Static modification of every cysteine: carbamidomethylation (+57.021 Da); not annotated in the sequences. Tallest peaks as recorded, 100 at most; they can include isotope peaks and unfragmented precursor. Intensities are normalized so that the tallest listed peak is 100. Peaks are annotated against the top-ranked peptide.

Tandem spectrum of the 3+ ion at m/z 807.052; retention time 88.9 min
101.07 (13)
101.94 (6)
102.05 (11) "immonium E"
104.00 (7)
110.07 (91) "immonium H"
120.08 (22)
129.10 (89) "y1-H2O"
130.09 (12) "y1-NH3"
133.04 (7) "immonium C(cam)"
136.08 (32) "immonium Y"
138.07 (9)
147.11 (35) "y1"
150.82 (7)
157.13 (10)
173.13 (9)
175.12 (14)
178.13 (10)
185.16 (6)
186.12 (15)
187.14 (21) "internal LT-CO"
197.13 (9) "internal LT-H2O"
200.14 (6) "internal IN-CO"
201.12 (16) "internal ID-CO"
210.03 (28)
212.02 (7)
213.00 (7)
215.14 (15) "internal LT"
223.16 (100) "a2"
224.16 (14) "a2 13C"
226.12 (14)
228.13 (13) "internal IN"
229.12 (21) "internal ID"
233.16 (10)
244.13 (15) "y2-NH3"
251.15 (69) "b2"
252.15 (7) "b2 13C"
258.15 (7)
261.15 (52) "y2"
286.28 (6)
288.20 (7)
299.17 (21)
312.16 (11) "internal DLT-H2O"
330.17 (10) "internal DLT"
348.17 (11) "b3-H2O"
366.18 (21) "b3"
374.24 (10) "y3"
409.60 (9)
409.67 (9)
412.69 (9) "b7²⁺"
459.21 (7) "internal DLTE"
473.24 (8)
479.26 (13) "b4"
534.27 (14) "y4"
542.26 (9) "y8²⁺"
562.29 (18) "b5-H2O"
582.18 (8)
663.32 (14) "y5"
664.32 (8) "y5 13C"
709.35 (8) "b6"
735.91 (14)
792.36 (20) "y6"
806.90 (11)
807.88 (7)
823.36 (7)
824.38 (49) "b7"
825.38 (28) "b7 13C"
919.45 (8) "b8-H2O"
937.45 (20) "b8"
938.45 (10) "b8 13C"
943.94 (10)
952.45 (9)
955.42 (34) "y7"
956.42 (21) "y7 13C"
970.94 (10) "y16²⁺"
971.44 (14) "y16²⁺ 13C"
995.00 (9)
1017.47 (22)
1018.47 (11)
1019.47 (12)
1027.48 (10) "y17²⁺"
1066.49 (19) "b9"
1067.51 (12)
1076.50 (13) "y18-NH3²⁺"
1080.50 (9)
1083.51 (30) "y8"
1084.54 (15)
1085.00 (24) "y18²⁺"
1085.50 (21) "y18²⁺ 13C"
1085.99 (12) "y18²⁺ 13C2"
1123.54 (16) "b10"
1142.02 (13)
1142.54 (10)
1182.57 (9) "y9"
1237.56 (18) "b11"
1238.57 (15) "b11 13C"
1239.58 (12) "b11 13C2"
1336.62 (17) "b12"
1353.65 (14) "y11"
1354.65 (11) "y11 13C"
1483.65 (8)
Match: HIDLTEDLEGNVKYEECINK
Confidence: secure
Molecular formula: C103H163N27O38S
Monoisotopic mass: 2418.1373 Da
Cleavages seen: 17 of 19
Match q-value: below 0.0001
Stretches of unproven order: H1-I2, T5-E6

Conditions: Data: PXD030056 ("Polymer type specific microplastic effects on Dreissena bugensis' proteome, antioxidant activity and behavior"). Organism of origin: Dreissena rostriformis bugensis. The sample: material: digestive gland. Protease: trypsin. Mass spectrometer used: Q Exactive HF-X.